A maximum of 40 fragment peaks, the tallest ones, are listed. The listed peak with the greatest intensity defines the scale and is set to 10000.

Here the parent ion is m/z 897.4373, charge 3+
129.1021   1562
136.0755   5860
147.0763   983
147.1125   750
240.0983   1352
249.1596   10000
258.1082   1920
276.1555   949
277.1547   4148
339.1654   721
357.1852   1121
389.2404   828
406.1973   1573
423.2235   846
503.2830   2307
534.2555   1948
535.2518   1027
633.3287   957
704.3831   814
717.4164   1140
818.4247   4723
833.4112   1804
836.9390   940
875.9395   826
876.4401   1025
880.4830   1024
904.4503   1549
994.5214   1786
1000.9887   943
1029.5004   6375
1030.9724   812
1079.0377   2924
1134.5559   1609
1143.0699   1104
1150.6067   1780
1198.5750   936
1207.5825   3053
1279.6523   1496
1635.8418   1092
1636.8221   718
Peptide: YIEQVGSYDPMKEGVNYTINLEK (prob. 0.99)
Mods: none
Chemical formula: C120H184N28O40S
Calculated monoisotopic mass: 2689.2945 Da
Mass error: -1.7 ppm
Matched intensity: 86%
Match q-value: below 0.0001
From protein: Small ribosomal subunit protein bS16 (rpsP, B2UMG5)
Organism: Akkermansia muciniphila
Precursor neutral mass: 2689.290 Da
Residues whose order the peaks leave open: Y1-I2, S7-Y8, P10-M11, G14-V15, T18-I19
Labelled peaks: [(147.1125, "y1"), (276.1555, "y2"), (389.2404, "y3"), (503.2830, "y4"), (717.4164, "y6"), (880.4830, "y7"), (994.5214, "y8"), (1150.6067, "y10"), (1279.6523, "y11"), (704.3831, "y12++"), (1635.8418, "y14"), (818.4247, "y14++"), (875.9395, "y15++"), (1000.9887, "y17++"), (1029.5004, "y18++"), (1079.0377, "y19++"), (1143.0699, "y20++"), (1207.5825, "y21++"), (277.1547, "b2"), (406.1973, "b3"), (534.2555, "b4"), (633.3287, "b5"), (129.1021, "y1-H2O"), (1134.5559, "y20-NH3++"), (1198.5750, "y21-H2O++"), (249.1596, "a2"), (240.0983, "internal EQ-H2O"), (258.1082, "internal EQ"), (136.0755, "imm. Y"), (876.4401, "y15++ isotope")]

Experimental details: The sample was prepared from Akkermansia muciniphila ATCC BAA-835. Sample conditions: strain: MucT (ATCC BAA-835); material: cells; medium: basal medium; treatment: vehicle control; time: 12 h. Digest: trypsin. Instrument and fragmentation method: Orbitrap Exploris 480, HCD.